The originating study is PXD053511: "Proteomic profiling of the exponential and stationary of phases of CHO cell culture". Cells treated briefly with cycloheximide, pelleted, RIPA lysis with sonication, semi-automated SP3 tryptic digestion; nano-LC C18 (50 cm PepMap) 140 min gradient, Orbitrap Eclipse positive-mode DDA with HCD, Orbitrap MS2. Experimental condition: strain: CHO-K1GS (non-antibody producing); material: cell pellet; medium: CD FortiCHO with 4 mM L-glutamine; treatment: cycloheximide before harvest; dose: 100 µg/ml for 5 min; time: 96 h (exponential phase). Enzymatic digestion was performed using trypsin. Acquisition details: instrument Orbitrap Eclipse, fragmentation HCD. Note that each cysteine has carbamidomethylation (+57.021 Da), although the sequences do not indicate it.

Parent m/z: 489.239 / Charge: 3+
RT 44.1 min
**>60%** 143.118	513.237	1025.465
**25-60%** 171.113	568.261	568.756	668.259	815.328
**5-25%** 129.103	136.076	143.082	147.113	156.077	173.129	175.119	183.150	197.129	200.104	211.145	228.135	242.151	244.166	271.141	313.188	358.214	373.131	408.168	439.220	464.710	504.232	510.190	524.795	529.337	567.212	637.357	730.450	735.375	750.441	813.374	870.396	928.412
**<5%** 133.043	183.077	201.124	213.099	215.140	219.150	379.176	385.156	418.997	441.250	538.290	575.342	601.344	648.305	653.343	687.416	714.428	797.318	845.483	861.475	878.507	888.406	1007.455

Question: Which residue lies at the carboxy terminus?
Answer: Histidine, written H.

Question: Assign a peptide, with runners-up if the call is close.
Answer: GIAAQPLFTGHCGH
Match confidence: 0.99

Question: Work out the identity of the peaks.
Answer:
* 156.08 = y1
* 213.10 = y2
* 373.13 = y3
* 510.19 = y4
* 567.21 = y5
* 668.26 = y6
* 815.33 = y7
* 408.17 = y7^2
* 928.41 = y8
* 464.71 = y8^2
* 1025.47 = y9
* 513.24 = y9^2
* 648.31 = y12^2
* 171.11 = b2
* 242.15 = b3
* 313.19 = b4
* 441.25 = b5
* 797.32 = y7-H2O
* 1007.46 = y9-H2O
* 504.23 = y9-H2O^2
* 568.26 = y10-H2O^2
* 568.76 = y10-NH3^2
* 143.12 = a2
* 143.08 = AA internal
* 183.15 = PL-CO internal
* 200.10 = AQ internal
* 211.15 = PL internal
* 271.14 = AAQ internal
* 358.21 = PLF internal
* 653.34 = PLFTGH internal
* 133.04 = imm(C(cam))

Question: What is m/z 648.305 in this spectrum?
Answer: m/z 648.305: y12^2, the last 12 residues (AAQPLFTGHCGH), charge 2+.

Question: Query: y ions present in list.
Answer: y1, y2, y3, y4, y5, y6, y7, y8, y9 and y12.